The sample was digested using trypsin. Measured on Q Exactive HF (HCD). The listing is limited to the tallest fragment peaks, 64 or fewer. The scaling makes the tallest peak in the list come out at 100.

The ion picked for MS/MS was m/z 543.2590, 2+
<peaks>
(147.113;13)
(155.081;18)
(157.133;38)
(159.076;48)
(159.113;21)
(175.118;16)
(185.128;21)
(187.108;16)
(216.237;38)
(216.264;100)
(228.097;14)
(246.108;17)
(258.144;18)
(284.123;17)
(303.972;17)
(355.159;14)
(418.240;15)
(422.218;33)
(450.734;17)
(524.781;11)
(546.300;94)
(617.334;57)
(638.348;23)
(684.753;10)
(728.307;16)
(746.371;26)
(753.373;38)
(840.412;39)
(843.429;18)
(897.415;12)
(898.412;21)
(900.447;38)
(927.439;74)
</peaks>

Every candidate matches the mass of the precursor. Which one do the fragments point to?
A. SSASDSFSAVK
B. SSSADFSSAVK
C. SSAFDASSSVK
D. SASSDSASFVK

Answer: D (SASSDSASFVK).

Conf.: 99%
Fragment assignments: {"147.113": "y1", "159.076": "b2", "228.097": "b3-H2O", "246.108": "b3", "638.348": "y6", "753.373": "y7", "840.412": "y8", "927.439": "y9"}
Looks chimeric with: ALGPEAGAAATR (2+), giving y1 175.118, b2 185.128, y4 418.240, y6 546.300, y7 617.334, y9 843.429, y10 900.447